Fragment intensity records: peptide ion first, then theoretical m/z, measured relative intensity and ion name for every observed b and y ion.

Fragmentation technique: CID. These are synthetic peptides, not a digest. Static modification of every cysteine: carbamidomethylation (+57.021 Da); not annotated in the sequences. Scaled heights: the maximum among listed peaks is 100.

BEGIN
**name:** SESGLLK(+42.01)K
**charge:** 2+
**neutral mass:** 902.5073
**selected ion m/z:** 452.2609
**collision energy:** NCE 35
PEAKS
687.440 / 100 (y6)
217.082 / 38 (b2)
430.302 / 20 (y3)
600.408 / 14 (y5)
317.218 / 11 (y2)
757.409 / 9 (b7)
304.114 / 7 (b3)
361.135 / 5 (b4)
147.113 / 4 (y1)
474.219 / 4 (b5)
543.386 / 4 (y4)
344.224 / 3 (y6(2+))
408.745 / 3 (y7(2+))
587.304 / 3 (b6)
272.197 / 2 (y4(2+))
END

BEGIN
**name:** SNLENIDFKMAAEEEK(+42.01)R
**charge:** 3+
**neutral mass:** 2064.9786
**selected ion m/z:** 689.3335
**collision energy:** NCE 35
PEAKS
876.417 / 100 (y14(2+))
933.431 / 70 (b8)
671.336 / 67 (b6)
811.896 / 64 (y13(2+))
732.352 / 46 (y5)
803.389 / 37 (y6)
632.306 / 36 (b11(2+))
667.824 / 30 (b12(2+))
603.310 / 29 (y4)
567.285 / 22 (y9(2+))
698.332 / 22 (y11(2+))
474.267 / 21 (y3)
754.874 / 21 (y12(2+))
640.819 / 20 (y10(2+))
946.441 / 20 (b16(2+))
874.427 / 16 (y7)
596.787 / 15 (b10(2+))
444.209 / 14 (b4)
558.252 / 13 (b5)
315.166 / 10 (b3)
861.388 / 10 (b15(2+))
1005.467 / 9 (y8)
402.198 / 8 (y6(2+))
345.224 / 7 (y2)
366.680 / 7 (y5(2+))
786.363 / 7 (b7)
503.237 / 6 (y8(2+))
796.867 / 6 (b14(2+))
989.981 / 6 (y16(2+))
202.082 / 5 (b2)
531.267 / 4 (b9(2+))
1061.526 / 4 (b9)
1263.604 / 4 (b11)
1334.641 / 4 (b12)
1192.567 / 3 (b10)
302.158 / 2 (y4(2+))
1133.562 / 2 (y9)
END

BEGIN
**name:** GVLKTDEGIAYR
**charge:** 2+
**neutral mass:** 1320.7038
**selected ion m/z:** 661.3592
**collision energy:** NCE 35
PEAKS
924.442 / 100 (y8)
583.314 / 45 (y10(2+))
526.772 / 38 (y9(2+))
823.394 / 33 (y7)
708.367 / 27 (y6)
579.325 / 20 (y5)
1052.537 / 17 (y9)
614.351 / 11 (b6)
409.219 / 8 (y3)
574.303 / 7 (b11(2+))
499.324 / 6 (b5)
743.393 / 6 (b7)
913.499 / 4 (b9)
1165.621 / 4 (y10)
270.181 / 3 (b3)
338.182 / 3 (y2)
398.276 / 3 (b4)
522.303 / 3 (y4)
984.536 / 3 (b10)
1147.599 / 3 (b11)
END

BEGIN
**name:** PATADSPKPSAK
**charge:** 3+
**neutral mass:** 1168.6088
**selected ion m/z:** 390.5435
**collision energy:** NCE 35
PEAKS
384.698 / 100 (b8(2+))
501.267 / 82 (y10(2+))
357.711 / 48 (y7(2+))
536.785 / 45 (y11(2+))
456.209 / 19 (b5)
512.259 / 10 (b11(2+))
402.235 / 8 (y4)
169.097 / 7 (b2)
450.743 / 5 (y9(2+))
147.113 / 4 (y1)
314.195 / 4 (y6(2+))
543.241 / 4 (b6)
201.621 / 3 (y4(2+))
270.145 / 3 (b3)
305.182 / 3 (y3)
341.182 / 3 (b4)
415.224 / 3 (y8(2+))
627.382 / 3 (y6)
829.441 / 3 (y8)
714.414 / 2 (y7)
265.668 / 1 (y5(2+))
END

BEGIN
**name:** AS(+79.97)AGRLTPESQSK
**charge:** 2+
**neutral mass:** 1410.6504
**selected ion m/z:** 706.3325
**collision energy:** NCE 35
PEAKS
587.315 / 100 (y11(2+))
675.331 / 47 (y6)
449.235 / 27 (y4)
523.202 / 15 (b5)
889.463 / 11 (y8)
636.286 / 10 (b6)
776.378 / 10 (y7)
670.814 / 9 (y12(2+))
551.796 / 7 (y10(2+))
737.334 / 7 (b7)
963.430 / 7 (b9)
578.278 / 5 (y5)
369.171 / 4 (b7(2+))
234.145 / 3 (y2)
633.280 / 3 (b12(2+))
1178.520 / 3 (b11)
589.764 / 2 (b11(2+))
1265.552 / 2 (b12)
362.203 / 1 (y3)
482.218 / 1 (b9(2+))
1050.462 / 1 (b10)
END

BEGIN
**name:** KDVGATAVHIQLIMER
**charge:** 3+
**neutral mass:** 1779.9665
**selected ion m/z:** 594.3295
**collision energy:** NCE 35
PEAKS
826.943 / 100 (y15(2+))
769.430 / 42 (y14(2+))
719.895 / 26 (y13(2+))
789.429 / 25 (y6)
440.238 / 21 (b9(2+))
520.289 / 13 (y8(2+))
548.286 / 13 (y4)
661.370 / 13 (y5)
655.866 / 12 (y11(2+))
742.409 / 12 (b8)
902.513 / 12 (y7)
496.780 / 11 (b10(2+))
560.809 / 9 (b11(2+))
435.202 / 8 (y3)
572.304 / 8 (b6)
691.385 / 8 (y12(2+))
617.351 / 7 (b12(2+))
803.935 / 7 (b15(2+))
1039.572 / 7 (y8)
569.824 / 6 (y9(2+))
879.468 / 6 (b9)
343.198 / 4 (b3)
605.342 / 4 (y10(2+))
244.129 / 3 (b2)
471.256 / 3 (b5)
643.341 / 3 (b7)
739.413 / 3 (b14(2+))
1138.640 / 3 (y9)
175.119 / 2 (y1)
304.162 / 2 (y2)
400.219 / 2 (b4)
451.760 / 2 (y7(2+))
673.893 / 2 (b13(2+))
371.708 / 1 (b8(2+))
END

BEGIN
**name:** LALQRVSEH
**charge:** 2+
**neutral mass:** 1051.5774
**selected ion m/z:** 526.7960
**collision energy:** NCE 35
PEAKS
897.515 / 100 (b8)
434.735 / 78 (y7(2+))
470.254 / 49 (y8(2+))
868.464 / 25 (y7)
681.441 / 21 (b6)
755.379 / 21 (y6)
768.473 / 21 (b7)
156.077 / 18 (y1)
627.321 / 17 (y5)
372.151 / 14 (y3)
582.372 / 13 (b5)
471.220 / 12 (y4)
185.128 / 7 (b2)
426.271 / 7 (b4)
285.119 / 6 (y2)
378.193 / 6 (y6(2+))
449.261 / 4 (b8(2+))
939.501 / 4 (y8)
298.213 / 3 (b3)
341.224 / 3 (b6(2+))
END

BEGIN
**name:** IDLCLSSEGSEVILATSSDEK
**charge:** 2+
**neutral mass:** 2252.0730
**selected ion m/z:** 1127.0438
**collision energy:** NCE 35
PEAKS
737.331 / 100 (y7)
1335.664 / 96 (y13)
850.415 / 80 (y8)
666.294 / 78 (y6)
963.499 / 54 (y9)
1403.672 / 46 (b13)
1062.568 / 44 (y10)
1551.738 / 43 (y15)
1638.771 / 43 (y16)
502.233 / 38 (b4)
1191.610 / 37 (y11)
1516.756 / 31 (b14)
565.246 / 28 (y5)
975.445 / 27 (b9)
1587.793 / 26 (b15)
1290.588 / 25 (b12)
1278.642 / 22 (y12)
1464.706 / 20 (y14)
918.424 / 17 (b8)
702.349 / 16 (b6)
1751.854 / 16 (y17)
1688.841 / 14 (b16)
1070.502 / 12 (y20(2+))
956.446 / 10 (y18(2+))
615.317 / 6 (b5)
819.889 / 6 (y16(2+))
668.336 / 5 (y13(2+))
776.373 / 5 (y15(2+))
789.381 / 5 (b7)
876.431 / 5 (y17(2+))
1977.932 / 5 (b19)
639.825 / 4 (y12(2+))
1862.905 / 4 (b18)
391.182 / 2 (y3)
478.214 / 2 (y4)
531.787 / 2 (y10(2+))
END